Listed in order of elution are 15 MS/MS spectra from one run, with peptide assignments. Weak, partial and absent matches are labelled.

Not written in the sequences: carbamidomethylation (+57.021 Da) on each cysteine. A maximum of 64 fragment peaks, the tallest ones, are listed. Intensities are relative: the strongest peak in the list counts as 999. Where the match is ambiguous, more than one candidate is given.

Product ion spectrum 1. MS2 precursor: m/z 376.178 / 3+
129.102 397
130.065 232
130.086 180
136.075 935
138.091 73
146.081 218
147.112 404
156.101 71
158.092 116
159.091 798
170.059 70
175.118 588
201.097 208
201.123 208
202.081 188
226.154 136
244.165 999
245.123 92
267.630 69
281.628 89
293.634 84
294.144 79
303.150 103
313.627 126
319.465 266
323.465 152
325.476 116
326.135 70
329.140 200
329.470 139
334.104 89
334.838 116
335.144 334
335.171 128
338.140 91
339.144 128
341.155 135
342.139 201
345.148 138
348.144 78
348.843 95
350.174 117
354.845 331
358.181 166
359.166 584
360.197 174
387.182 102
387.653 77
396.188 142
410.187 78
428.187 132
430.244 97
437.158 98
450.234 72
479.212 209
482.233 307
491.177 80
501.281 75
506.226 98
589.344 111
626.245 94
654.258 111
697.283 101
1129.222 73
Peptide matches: no reliable match

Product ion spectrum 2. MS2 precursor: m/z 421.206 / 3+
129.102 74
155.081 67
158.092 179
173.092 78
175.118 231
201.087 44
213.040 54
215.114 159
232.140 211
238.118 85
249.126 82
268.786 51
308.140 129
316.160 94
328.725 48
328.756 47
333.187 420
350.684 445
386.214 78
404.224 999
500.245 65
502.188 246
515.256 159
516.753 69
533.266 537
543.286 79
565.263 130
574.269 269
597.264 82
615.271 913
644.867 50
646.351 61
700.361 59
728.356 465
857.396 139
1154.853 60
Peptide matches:
- IDRDDLEATGR via the M+1 peak (very likely)
Identified fragments: 175.12 -> y1, 232.14 -> y2, 333.19 -> y3, 404.22 -> y4, 533.27 -> y5, 646.35 -> y6, 516.75 -> y9^2, 574.27 -> y10^2, 500.25 -> b4, 615.27 -> b5, 308.14 -> b5^2, 728.36 -> b6, 857.40 -> b7, 158.09 -> y1-NH3, 215.11 -> y2-NH3, 316.16 -> y3-NH3, 386.21 -> y4-H2O, 565.26 -> y10-H2O^2, 597.26 -> b5-H2O, 700.36 -> a6, 155.08 -> int(AT-H2O), 173.09 -> int(AT), 201.09 -> int(EA), 502.19 -> int(DRDD)

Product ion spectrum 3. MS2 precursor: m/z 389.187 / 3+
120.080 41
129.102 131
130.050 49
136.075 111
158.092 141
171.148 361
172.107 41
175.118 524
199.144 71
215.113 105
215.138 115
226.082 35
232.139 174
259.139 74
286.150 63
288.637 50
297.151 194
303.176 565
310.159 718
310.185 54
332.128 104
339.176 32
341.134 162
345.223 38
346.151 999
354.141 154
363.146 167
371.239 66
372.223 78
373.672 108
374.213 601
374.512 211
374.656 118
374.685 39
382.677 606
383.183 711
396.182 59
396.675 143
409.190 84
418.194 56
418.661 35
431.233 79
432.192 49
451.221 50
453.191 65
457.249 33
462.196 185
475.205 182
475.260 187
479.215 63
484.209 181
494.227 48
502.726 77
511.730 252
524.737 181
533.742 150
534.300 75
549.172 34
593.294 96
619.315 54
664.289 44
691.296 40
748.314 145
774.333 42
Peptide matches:
- VVLEPDTAAGR with a calcium ion in place of two protons (+37.947 Da) (unlocalised) (very likely)
Identified fragments: 175.12 -> y1, 232.14 -> y2, 303.18 -> y3, 374.21 -> y4, 475.26 -> y5, 484.21 -> y9^2, 533.74 -> y10^2, 199.14 -> b2, 479.22 -> b4, 691.30 -> b6, 158.09 -> y1-NH3, 215.11 -> y2-NH3, 286.15 -> y3-NH3, 457.25 -> y5-H2O, 418.66 -> y8-H2O^2, 475.21 -> y9-H2O^2, 524.74 -> y10-H2O^2, 774.33 -> b7-H2O, 171.15 -> a2, 451.22 -> a4, 383.18 -> precursor-H2O^3

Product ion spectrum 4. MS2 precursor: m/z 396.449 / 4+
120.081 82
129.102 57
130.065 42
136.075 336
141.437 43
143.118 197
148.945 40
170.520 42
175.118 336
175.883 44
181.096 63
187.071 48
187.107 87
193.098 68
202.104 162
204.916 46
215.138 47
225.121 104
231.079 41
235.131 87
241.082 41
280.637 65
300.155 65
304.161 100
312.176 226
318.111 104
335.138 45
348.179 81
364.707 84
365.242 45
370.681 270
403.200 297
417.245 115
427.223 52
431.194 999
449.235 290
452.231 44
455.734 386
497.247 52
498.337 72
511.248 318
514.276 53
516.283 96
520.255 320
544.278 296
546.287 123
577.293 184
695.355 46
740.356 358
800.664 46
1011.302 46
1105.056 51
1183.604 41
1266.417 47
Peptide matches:
- M(ox)T(-h2o)SILEGIYQHHR (toss-up)
- M(ox)TSILE(-h2o)GIYQHHR (long shot)
- M(ox)TS(-h2o)ILEGIYQHHR (long shot)
Identified fragments, taking the likeliest candidate: 175.12 -> y1, 312.18 -> y2, 449.24 -> y3, 225.12 -> y3^2, 577.29 -> y4, 740.36 -> y5, 370.68 -> y5^2, 427.22 -> y6^2, 455.73 -> y7^2, 304.16 -> y7^3, 520.26 -> y8^2, 231.08 -> b2, 318.11 -> b3, 431.19 -> b4, 544.28 -> b5, 280.64 -> y4-NH3^2, 511.25 -> y8-H2O^2, 403.20 -> a4, 516.28 -> a5, 187.07 -> int(EG), 300.16 -> int(LEG), 136.08 -> Y immonium

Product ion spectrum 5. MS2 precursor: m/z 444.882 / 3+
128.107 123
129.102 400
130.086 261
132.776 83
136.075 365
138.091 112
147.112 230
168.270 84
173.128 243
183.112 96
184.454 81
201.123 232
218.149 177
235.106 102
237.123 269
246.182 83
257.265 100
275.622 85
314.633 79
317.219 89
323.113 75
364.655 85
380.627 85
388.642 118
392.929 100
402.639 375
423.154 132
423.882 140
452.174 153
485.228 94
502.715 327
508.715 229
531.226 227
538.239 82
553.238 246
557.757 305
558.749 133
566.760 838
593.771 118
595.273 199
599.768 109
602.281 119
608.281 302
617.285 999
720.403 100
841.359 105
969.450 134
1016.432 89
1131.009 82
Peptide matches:
- VTYGESEVLVAK + a calcium ion in place of two protons (+37.947 Da) (site open) (very likely)
Identified fragments: 147.11 -> y1, 218.15 -> y2, 317.22 -> y3, 969.45 -> y9, 485.23 -> y9^2, 566.76 -> y10^2, 617.29 -> y11^2, 201.12 -> b2, 1016.43 -> b9, 129.10 -> y1-H2O, 130.09 -> y1-NH3, 557.76 -> y10-H2O^2, 608.28 -> y11-H2O^2, 183.11 -> b2-H2O, 173.13 -> a2, 136.08 -> Y immonium

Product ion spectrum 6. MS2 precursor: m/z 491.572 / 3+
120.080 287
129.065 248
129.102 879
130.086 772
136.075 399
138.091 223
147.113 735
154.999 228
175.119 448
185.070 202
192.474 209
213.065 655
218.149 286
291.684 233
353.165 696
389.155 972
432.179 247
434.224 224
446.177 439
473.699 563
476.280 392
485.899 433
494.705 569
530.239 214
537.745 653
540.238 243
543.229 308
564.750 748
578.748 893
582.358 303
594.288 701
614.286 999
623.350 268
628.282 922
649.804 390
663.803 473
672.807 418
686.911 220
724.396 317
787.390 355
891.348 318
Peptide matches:
- GDIIGPADNPPAVAK + a calcium ion in place of two protons (+37.947 Da) (site open) (toss-up)
Identified fragments: 147.11 -> y1, 218.15 -> y2, 582.36 -> y6, 291.68 -> y6^2, 537.75 -> y11^2, 594.29 -> y12^2, 434.22 -> y13^3, 891.35 -> b9, 129.10 -> y1-H2O, 130.09 -> y1-NH3, 485.90 -> precursor-NH3^3

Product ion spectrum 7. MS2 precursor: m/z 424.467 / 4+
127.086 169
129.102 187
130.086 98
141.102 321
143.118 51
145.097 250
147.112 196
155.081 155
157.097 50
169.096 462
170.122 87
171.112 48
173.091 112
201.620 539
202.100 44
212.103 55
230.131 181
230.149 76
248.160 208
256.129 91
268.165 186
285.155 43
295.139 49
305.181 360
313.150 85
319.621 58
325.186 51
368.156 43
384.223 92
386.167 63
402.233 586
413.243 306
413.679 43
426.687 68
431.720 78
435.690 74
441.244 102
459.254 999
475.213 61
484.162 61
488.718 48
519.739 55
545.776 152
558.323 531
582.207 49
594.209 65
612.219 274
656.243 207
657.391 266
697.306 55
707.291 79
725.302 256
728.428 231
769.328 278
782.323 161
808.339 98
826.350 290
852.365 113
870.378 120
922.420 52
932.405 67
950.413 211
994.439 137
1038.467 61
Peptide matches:
- TASGSIDITPAVVGPGTK + an aluminium ion in place of three protons (+23.958 Da) (site open) (very likely)
Identified fragments: 147.11 -> y1, 248.16 -> y2, 305.18 -> y3, 402.23 -> y4, 201.62 -> y4^2, 459.25 -> y5, 230.13 -> y5^2, 558.32 -> y6, 657.39 -> y7, 728.43 -> y8, 413.24 -> y9^2, 173.09 -> b2, 656.24 -> b7, 769.33 -> b8, 870.38 -> b9, 1038.47 -> b11, 129.10 -> y1-H2O, 130.09 -> y1-NH3, 230.15 -> y2-H2O, 384.22 -> y4-H2O, 441.24 -> y5-H2O, 155.08 -> b2-H2O, 386.17 -> b5-H2O, 852.37 -> b9-H2O, 145.10 -> a2, 141.10 -> int(PA-CO), 143.12 -> int(AV-CO), 157.10 -> int(VG), 169.10 -> int(PA), 171.11 -> int(AV), 212.10 -> int(GPG), 256.13 -> int(PGT), 268.17 -> int(PAV), 313.15 -> int(GPGT)

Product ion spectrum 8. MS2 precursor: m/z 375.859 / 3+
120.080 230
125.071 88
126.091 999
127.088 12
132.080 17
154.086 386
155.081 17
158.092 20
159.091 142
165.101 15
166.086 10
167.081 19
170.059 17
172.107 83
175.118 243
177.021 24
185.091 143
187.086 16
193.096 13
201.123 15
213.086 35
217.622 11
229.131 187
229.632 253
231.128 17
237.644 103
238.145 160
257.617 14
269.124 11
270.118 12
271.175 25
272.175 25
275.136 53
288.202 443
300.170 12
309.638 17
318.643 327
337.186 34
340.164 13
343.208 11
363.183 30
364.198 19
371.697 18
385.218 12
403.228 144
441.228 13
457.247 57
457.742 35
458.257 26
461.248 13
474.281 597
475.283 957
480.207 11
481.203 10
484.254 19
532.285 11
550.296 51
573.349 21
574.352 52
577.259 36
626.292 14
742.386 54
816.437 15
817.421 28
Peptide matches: no reliable match

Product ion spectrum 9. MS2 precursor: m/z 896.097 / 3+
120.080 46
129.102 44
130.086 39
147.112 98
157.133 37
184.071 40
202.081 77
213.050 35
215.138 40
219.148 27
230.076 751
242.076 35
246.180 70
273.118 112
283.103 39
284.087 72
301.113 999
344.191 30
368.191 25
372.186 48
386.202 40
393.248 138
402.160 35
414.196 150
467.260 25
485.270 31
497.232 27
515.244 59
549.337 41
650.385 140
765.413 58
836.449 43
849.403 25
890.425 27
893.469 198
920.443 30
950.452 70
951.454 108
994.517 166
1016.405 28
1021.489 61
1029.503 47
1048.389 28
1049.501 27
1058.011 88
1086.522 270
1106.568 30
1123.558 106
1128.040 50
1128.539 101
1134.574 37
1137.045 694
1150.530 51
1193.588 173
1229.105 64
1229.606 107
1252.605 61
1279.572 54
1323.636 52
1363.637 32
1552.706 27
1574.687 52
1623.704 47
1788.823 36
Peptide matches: no reliable match

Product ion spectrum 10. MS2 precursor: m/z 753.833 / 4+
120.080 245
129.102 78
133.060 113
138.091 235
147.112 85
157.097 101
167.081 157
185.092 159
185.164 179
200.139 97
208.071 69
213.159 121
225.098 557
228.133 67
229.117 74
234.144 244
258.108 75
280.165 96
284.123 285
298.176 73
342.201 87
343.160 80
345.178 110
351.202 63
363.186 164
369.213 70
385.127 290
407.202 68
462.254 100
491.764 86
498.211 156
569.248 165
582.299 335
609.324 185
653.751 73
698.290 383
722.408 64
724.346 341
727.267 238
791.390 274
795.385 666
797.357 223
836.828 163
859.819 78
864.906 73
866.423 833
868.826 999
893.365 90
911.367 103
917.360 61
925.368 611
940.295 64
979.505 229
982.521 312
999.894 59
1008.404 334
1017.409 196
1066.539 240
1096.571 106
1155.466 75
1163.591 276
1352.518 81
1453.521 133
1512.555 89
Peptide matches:
- SHCIAEVENDEM(ox)PADLPSLAADFVESK and a sodium ion in place of a proton (+21.982 Da), position not fixed by the fragments (very likely)
Identified fragments: 147.11 -> y1, 234.14 -> y2, 363.19 -> y3, 462.25 -> y4, 609.32 -> y5, 724.35 -> y6, 795.39 -> y7, 866.42 -> y8, 979.51 -> y9, 1066.54 -> y10, 1163.59 -> y11, 582.30 -> y11^2, 225.10 -> b2, 385.13 -> b3, 498.21 -> b4, 569.25 -> b5, 698.29 -> b6, 797.36 -> b7, 1155.47 -> b10, 653.75 -> b11^2, 1453.52 -> b12, 727.27 -> b12^2, 868.83 -> b15^2, 925.37 -> b16^2, 1017.41 -> b18^2, 129.10 -> y1-H2O, 345.18 -> y3-H2O, 859.82 -> b15-H2O^2, 1008.40 -> b18-H2O^2, 157.10 -> int(PS-CO), 167.08 -> int(PS-H2O), 185.09 -> int(PS), 229.12 -> int(EV), 258.11 -> int(AAD), 280.17 -> int(LPS-H2O), 284.12 -> int(PAD), 298.18 -> int(LPS), 343.16 -> int(VEN), 369.21 -> int(PSLA), 120.08 -> F immonium

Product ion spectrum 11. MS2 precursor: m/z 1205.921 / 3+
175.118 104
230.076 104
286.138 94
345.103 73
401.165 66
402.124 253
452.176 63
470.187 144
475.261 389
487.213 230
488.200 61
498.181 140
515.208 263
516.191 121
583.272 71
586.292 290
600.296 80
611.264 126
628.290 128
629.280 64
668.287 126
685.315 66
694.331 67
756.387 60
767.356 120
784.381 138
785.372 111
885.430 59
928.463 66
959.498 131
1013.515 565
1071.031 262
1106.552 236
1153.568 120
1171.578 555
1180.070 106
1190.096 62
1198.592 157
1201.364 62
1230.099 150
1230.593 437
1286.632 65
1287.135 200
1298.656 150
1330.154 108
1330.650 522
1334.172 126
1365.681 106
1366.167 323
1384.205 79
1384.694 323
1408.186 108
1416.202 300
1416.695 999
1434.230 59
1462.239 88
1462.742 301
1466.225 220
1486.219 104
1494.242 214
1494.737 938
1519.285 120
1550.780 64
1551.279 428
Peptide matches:
- NDDGLLGVTASITM(ox)AN(deam)GIQLQVTDPDRNVDTAQR (near certain)
Identified fragments: 175.12 -> y1, 475.26 -> y4, 959.50 -> y8, 1171.58 -> y10, 586.29 -> y10^2, 694.33 -> y12^2, 928.46 -> y16^2, 1013.52 -> y18^2, 1071.03 -> y19^2, 1106.55 -> y20^2, 1180.07 -> y21^2, 1230.59 -> y22^2, 1287.14 -> y23^2, 1330.65 -> y24^2, 1366.17 -> y25^2, 1416.70 -> y26^2, 1466.23 -> y27^2, 1494.74 -> y28^2, 1551.28 -> y29^2, 230.08 -> b2, 345.10 -> b3, 402.12 -> b4, 515.21 -> b5, 628.29 -> b6, 685.32 -> b7, 784.38 -> b8, 885.43 -> b9, 1153.57 -> y10-H2O, 1198.59 -> y22-CH4SO^2, 1298.66 -> y24-CH4SO^2, 1334.17 -> y25-CH4SO^2, 1384.69 -> y26-CH4SO^2, 1408.19 -> y26-NH3^2, 1434.23 -> y27-CH4SO^2, 1462.74 -> y28-CH4SO^2, 1486.22 -> y28-NH3^2, 1519.29 -> y29-CH4SO^2, 498.18 -> b5-NH3, 611.26 -> b6-NH3, 668.29 -> b7-NH3, 767.36 -> b8-NH3, 487.21 -> a5, 600.30 -> a6, 756.39 -> a8, 286.14 -> int(DGL), 401.17 -> int(DDGL)

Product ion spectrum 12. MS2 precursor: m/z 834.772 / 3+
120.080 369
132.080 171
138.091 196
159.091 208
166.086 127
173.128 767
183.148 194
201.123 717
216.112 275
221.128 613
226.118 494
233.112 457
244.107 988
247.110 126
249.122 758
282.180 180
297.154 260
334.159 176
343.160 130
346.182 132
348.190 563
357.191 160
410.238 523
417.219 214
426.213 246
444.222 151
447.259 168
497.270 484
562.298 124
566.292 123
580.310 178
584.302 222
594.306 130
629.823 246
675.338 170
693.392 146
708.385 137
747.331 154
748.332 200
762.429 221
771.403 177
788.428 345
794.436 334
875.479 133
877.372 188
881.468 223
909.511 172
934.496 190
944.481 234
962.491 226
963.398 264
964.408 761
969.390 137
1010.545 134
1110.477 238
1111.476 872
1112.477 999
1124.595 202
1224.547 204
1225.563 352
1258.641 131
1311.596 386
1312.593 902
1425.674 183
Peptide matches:
- TFVVNNISSPQALSPIAQSTITVS(fo) (long shot)
Identified fragments: 233.11 -> y2, 334.16 -> y3, 249.12 -> b2, 348.19 -> b3, 447.26 -> b4, 675.34 -> b6, 788.43 -> b7, 962.49 -> b9, 1258.64 -> b12, 771.40 -> b7-NH3, 944.48 -> b9-H2O, 221.13 -> a2, 934.50 -> a9, 282.18 -> int(PIA), 297.15 -> int(PQA), 410.24 -> int(PQAL), 497.27 -> int(PQALS), 120.08 -> F immonium

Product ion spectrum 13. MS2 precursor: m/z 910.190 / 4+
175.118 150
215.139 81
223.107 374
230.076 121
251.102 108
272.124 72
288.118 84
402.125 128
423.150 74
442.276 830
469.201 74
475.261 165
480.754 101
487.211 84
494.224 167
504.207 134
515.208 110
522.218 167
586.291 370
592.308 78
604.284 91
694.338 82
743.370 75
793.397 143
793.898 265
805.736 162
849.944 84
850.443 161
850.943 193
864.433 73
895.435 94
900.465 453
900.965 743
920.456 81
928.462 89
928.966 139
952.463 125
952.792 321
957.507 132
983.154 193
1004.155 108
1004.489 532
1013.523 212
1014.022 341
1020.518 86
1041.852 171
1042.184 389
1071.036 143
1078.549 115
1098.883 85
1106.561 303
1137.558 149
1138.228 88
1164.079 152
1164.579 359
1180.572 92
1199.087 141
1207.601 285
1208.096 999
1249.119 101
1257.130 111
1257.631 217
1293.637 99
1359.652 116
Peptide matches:
- SYDGVVTSSASAVSN(deam)GQNITITVSDQDLNRDPAVR (very likely)
Identified fragments: 175.12 -> y1, 442.28 -> y4, 592.31 -> y10^2, 793.40 -> y14^2, 849.94 -> y15^2, 900.47 -> y16^2, 1014.02 -> y18^2, 1106.56 -> y20^2, 1164.08 -> y21^2, 1207.60 -> y22^2, 1257.13 -> y23^2, 251.10 -> b2, 423.15 -> b4, 522.22 -> b5, 1199.09 -> y22-NH3^2, 504.21 -> b5-H2O, 223.11 -> a2, 494.22 -> a5, 272.12 -> int(DGV), 793.90 -> y14^2 13C, 850.44 -> y15^2 13C, 850.94 -> y15^2 13C2, 900.97 -> y16^2 13C, 1164.58 -> y21^2 13C, 1257.63 -> y23^2 13C

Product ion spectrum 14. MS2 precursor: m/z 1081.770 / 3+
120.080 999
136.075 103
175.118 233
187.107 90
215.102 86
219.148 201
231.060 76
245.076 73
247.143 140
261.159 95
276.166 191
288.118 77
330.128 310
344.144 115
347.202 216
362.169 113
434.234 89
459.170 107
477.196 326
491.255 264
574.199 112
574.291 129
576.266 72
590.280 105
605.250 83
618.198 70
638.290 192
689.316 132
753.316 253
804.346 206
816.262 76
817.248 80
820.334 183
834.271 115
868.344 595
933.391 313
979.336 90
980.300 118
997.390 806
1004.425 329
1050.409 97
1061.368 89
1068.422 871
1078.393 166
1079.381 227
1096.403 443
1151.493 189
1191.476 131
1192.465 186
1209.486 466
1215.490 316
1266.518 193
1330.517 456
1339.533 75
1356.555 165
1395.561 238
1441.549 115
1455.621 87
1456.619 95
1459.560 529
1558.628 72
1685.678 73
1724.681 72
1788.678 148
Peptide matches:
- NDN(deam)GTDSEYVIFVDDVEDFAEDDM(ox)GSATR (toss-up)
- N(deam)DNGTDSEYVIFVDDVEDFAEDDM(ox)GSATR (toss-up)
Identified fragments, taking the likeliest candidate: 175.12 -> y1, 276.17 -> y2, 347.20 -> y3, 434.23 -> y4, 491.26 -> y5, 638.29 -> y6, 753.32 -> y7, 868.34 -> y8, 997.39 -> y9, 1068.42 -> y10, 1215.49 -> y11, 1330.52 -> y12, 1459.56 -> y13, 1558.63 -> y14, 1788.68 -> y16, 618.20 -> b6, 834.27 -> b8, 1096.40 -> b10, 1209.49 -> b11, 1356.56 -> b12, 1455.62 -> b13, 1685.68 -> b15, 574.29 -> y6-CH4SO, 689.32 -> y7-CH4SO, 804.35 -> y8-CH4SO, 933.39 -> y9-CH4SO, 1004.43 -> y10-CH4SO, 1050.41 -> y10-H2O, 1151.49 -> y11-CH4SO, 1266.52 -> y12-CH4SO, 1395.56 -> y13-CH4SO, 1441.55 -> y13-H2O, 1724.68 -> y16-CH4SO, 816.26 -> b8-H2O, 817.25 -> b8-NH3, 980.30 -> b9-NH3, 1078.39 -> b10-H2O, 1079.38 -> b10-NH3, 1191.48 -> b11-H2O, 1192.47 -> b11-NH3, 1339.53 -> b12-NH3, 187.11 -> int(VD-CO), 215.10 -> int(VD), 219.15 -> int(FV-CO), 231.06 -> int(DN(deam)), 245.08 -> int(ED), 247.14 -> int(FV), 261.16 -> int(IF), 330.13 -> int(VDD), 344.14 -> int(DVE), 362.17 -> int(FVD), 459.17 -> int(DDVE), 477.20 -> int(FVDD), 120.08 -> F immonium, 136.08 -> Y immonium, 1456.62 -> b13 13C

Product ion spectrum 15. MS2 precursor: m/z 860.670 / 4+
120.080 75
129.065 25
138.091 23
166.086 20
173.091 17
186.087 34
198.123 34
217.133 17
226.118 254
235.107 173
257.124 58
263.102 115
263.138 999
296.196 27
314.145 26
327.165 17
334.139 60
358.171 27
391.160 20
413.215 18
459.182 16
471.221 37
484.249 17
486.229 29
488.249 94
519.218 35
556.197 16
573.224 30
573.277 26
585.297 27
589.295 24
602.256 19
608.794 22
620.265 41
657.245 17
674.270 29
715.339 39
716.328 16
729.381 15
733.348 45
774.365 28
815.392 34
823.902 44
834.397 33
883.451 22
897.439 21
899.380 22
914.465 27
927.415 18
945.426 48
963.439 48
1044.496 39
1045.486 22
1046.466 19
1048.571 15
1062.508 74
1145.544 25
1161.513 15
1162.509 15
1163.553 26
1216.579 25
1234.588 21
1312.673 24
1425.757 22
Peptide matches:
- DFAGQTLTEVTAGQQVFLSTAITNNQDTPQPF (near certain)
Identified fragments: 166.09 -> y1, 263.14 -> y2, 488.25 -> y4, 589.30 -> y5, 1161.51 -> y10, 263.10 -> b2, 334.14 -> b3, 391.16 -> b4, 519.22 -> b5, 620.27 -> b6, 733.35 -> b7, 834.40 -> b8, 963.44 -> b9, 1062.51 -> b10, 1163.55 -> b11, 1234.59 -> b12, 471.22 -> y4-NH3, 602.26 -> b6-H2O, 715.34 -> b7-H2O, 716.33 -> b7-NH3, 945.43 -> b9-H2O, 1044.50 -> b10-H2O, 1045.49 -> b10-NH3, 1145.54 -> b11-H2O, 1216.58 -> b12-H2O, 235.11 -> a2, 129.07 -> int(AG), 173.09 -> int(TA), 186.09 -> int(GQ), 198.12 -> int(PQ-CO), 226.12 -> int(PQ), 257.12 -> int(QQ), 314.15 -> int(GQQ), 327.17 -> int(TPQ), 358.17 -> int(AGQT), 413.22 -> int(GQQV), 459.18 -> int(NQDT), 120.08 -> F immonium, 1162.51 -> y10 13C

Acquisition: Species of origin: Nitrososphaera viennensis EN76. Sample conditions: strain: EN76; material: membrane protein complex (ammonia monooxygenase band); treatment: DSSO cross-linking; medium: freshwater medium with ammonium chloride and pyruvate, continuous culture; extract: DDM membrane extract, BN-PAGE band 7. Cleaved with trypsin. The instrument was Q Exactive HF, and the fragmentation method was HCD.